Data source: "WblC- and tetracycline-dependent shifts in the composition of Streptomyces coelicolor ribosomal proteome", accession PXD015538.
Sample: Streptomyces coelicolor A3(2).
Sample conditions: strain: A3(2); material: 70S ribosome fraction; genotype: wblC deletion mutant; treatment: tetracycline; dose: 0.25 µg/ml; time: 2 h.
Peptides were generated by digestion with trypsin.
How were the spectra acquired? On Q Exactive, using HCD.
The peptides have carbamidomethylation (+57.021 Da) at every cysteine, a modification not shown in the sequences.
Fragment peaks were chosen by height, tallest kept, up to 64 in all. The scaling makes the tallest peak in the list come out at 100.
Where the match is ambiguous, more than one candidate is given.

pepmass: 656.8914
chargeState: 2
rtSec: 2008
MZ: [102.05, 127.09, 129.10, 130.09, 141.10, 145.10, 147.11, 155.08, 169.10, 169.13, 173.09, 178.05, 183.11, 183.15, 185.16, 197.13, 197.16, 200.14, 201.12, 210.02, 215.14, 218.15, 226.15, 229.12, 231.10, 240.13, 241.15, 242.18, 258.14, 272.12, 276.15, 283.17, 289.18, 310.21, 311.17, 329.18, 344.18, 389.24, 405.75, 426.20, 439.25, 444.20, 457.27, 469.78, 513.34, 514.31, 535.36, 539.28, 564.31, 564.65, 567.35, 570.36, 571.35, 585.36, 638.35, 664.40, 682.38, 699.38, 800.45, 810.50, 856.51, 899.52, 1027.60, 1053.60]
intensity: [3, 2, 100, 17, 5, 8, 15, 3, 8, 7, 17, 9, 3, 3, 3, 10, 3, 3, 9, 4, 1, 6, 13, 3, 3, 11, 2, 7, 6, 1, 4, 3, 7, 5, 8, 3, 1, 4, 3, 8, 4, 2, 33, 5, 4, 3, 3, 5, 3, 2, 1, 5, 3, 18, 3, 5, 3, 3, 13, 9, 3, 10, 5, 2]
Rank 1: TAIKVTEIPAAAK
Confidence: 99%
Formula: C59H105N15O18; Calculated monoisotopic mass: 1311.7762 Da; Precursor mass error: -6.1 ppm; Matched intensity: 60%; Bonds covered: 9 of 12; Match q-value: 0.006; Protein match: Large ribosomal subunit protein bL21 (rplU, Q9L1I0); Protein's organism: Streptomyces coelicolor; Cleavage: one end was not made by the enzyme; Order not shown by the fragments: T1-A2, T6-E7, P9-A10
Fragment matches:
102.05  E immonium
129.10  y1-H2O+
130.09  y1-NH3+
145.10  a2+
147.11  y1+
155.08  b2-H2O+
173.09  b2+
200.14  y2-H2O+
201.12  y2-NH3+
218.15  y2+
240.13  internal PAA
289.18  y3+
311.17  internal PAAA
344.18  internal TEI
457.27  y5+
513.34  b5+
514.31  y10++
570.36  y6+
682.38  y7-NH3+
800.45  y8+
856.51  b8+
899.52  y9+
1027.60  y10+